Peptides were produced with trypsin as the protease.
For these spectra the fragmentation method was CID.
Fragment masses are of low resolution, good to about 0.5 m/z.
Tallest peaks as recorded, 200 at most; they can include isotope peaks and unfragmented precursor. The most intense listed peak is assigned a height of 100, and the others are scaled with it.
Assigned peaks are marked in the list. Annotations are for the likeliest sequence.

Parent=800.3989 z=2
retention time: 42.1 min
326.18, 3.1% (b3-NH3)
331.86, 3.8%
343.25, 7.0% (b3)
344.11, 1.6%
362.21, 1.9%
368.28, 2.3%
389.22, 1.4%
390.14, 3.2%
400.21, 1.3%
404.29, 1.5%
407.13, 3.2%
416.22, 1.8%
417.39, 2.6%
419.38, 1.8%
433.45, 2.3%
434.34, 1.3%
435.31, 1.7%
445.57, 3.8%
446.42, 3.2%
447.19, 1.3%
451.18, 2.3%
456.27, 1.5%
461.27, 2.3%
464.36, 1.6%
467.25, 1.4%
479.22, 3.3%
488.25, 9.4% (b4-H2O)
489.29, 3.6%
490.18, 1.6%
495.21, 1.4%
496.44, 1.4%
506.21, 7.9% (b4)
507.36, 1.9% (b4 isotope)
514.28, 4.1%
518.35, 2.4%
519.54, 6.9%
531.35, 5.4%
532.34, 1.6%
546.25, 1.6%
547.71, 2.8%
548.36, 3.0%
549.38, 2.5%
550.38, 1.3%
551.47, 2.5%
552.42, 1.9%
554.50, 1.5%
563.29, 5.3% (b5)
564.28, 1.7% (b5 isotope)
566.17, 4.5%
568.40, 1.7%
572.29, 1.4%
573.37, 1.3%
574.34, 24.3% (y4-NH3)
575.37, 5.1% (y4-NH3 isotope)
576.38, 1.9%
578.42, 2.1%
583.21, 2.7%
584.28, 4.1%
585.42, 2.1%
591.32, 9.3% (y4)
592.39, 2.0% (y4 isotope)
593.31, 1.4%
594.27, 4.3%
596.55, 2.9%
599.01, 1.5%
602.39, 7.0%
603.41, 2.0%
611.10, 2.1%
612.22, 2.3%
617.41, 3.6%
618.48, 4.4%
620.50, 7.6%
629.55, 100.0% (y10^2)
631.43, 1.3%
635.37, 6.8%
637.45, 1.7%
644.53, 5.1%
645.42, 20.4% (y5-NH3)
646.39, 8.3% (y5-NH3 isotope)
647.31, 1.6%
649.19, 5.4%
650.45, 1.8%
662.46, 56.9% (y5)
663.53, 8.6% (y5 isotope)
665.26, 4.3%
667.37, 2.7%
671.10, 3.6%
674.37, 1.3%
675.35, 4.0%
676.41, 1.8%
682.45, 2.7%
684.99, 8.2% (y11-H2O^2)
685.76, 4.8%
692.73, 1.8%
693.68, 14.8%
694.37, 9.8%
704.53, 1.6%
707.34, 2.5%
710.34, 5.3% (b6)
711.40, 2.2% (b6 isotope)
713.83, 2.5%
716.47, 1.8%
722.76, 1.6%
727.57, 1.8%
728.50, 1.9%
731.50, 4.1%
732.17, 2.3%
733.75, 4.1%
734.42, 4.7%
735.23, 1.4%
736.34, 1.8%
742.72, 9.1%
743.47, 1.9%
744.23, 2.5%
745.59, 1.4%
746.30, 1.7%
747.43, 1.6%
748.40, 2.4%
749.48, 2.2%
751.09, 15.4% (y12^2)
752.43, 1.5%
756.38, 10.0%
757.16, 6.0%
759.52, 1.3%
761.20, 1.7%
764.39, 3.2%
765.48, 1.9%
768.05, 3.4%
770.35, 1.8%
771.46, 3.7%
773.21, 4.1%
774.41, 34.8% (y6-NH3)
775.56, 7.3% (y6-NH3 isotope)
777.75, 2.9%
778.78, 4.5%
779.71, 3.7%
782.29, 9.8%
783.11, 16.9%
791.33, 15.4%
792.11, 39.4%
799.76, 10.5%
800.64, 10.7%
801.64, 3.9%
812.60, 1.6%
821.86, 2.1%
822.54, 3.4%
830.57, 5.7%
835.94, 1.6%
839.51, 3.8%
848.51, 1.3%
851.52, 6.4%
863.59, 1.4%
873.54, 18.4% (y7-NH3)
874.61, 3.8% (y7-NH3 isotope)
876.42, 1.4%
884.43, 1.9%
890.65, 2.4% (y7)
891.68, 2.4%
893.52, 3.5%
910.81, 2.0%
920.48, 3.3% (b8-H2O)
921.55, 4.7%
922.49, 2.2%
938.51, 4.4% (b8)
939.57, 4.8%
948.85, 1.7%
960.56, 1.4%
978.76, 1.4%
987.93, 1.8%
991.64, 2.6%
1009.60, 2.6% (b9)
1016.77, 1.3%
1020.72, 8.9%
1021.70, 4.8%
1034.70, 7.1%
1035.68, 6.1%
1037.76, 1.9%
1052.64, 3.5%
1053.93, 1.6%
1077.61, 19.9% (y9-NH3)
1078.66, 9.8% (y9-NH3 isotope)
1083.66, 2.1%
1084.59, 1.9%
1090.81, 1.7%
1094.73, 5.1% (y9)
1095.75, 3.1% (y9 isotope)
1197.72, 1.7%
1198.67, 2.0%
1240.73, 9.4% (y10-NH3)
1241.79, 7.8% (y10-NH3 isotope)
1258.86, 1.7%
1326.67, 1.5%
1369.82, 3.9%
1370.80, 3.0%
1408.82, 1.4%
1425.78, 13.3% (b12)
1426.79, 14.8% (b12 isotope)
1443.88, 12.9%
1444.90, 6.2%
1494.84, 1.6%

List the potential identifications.
VNEYGFVEAPYRR
Conf.: secure
Other contenders: none found